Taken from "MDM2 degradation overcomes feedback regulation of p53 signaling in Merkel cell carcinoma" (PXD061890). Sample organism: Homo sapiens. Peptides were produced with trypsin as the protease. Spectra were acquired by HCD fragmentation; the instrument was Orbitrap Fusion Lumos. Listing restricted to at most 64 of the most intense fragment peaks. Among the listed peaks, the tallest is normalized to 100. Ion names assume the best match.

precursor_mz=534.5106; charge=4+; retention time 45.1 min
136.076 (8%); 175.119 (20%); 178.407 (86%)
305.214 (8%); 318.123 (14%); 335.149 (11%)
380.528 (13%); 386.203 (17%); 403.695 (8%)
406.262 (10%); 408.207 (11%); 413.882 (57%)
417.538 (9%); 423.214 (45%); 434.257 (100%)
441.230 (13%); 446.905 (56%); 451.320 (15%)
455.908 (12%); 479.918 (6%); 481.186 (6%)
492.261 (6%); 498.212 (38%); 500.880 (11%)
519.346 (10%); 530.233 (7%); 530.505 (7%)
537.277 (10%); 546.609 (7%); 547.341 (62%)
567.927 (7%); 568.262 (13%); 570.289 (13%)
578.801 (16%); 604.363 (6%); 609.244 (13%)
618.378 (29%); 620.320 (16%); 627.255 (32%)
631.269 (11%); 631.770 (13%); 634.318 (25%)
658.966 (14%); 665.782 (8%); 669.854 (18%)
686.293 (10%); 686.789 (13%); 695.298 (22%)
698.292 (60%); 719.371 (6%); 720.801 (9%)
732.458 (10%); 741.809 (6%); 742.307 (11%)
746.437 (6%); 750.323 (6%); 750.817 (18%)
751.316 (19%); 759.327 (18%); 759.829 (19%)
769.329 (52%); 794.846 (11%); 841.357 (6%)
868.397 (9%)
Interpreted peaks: no assignments
First choice: no confident match
Measured neutral mass: 2134.013 Da